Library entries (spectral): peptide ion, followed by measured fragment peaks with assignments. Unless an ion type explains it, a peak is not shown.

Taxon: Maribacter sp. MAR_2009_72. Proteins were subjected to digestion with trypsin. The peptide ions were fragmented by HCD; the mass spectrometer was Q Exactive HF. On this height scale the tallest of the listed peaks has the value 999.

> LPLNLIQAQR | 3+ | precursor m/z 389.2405
86.097 999 <imm(L/I)>
502.273 324 <y4+>
438.271 182 <b4+>
175.119 177 <y1+>
374.214 134 <y3+>
551.355 123 <b5+>
523.360 101 <a5+>
485.247 93 <y4-NH3+>
325.187 85 <internal-PLN>
84.045 69 <imm(Q-NH3)>
101.071 61 <imm(Q)>
199.180 58 <internal-LI-CO>
410.278 49 <a4+>
228.134 46 <internal-LN>
484.264 46 <y4-H2O+>
211.144 45 <b2+>
286.152 34 <y2-NH3+>
421.246 31 <b4-NH3+>
534.332 30 <b5-NH3+>
183.150 29 <a2+>
303.178 29 <y2+>
200.140 26 <internal-LN-CO>
341.219 23 <internal-LNL>
227.176 23 <internal-LI>
158.093 19 <y1-NH3+>
87.056 16 <imm(N)>
615.359 13 <y5+>
112.087 11 <imm(R-NH3)>
Conf.: 0.99